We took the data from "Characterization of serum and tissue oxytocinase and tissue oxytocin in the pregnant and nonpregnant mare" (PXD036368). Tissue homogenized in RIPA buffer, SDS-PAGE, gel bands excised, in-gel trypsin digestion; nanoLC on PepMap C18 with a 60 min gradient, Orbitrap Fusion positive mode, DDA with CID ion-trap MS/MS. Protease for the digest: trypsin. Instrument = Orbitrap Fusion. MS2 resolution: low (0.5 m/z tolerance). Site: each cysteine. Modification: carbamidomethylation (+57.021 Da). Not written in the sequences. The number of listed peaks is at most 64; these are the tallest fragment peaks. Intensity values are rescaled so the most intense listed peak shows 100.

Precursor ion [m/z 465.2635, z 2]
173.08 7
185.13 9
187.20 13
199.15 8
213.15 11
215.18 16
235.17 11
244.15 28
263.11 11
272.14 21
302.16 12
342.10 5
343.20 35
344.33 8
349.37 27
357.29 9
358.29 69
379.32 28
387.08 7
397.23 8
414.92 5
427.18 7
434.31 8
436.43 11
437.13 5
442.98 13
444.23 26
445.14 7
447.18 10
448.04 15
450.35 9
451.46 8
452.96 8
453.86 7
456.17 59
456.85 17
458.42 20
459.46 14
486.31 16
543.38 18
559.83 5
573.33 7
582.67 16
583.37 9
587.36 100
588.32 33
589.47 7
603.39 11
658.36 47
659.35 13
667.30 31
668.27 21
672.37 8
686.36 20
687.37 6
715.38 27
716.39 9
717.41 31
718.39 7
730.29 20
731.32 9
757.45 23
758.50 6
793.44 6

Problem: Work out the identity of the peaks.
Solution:
- a2+, 187.20
- b2+, 215.18
- y2+, 272.14
- y3+ or b3+, 343.20
- y6++, 358.29
- y7++, 414.92
- prec-H2O++, 456.17
- y5+, 587.36
- y5+ 13C, 588.32
- b6+, 658.36
- b6+ 13C, 659.35
- y6+, 715.38
- y6+ 13C, 716.39

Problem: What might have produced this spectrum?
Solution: TLQPFAPR
Match confidence: 95%
Also possible: none close

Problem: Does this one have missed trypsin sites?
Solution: No missed sites.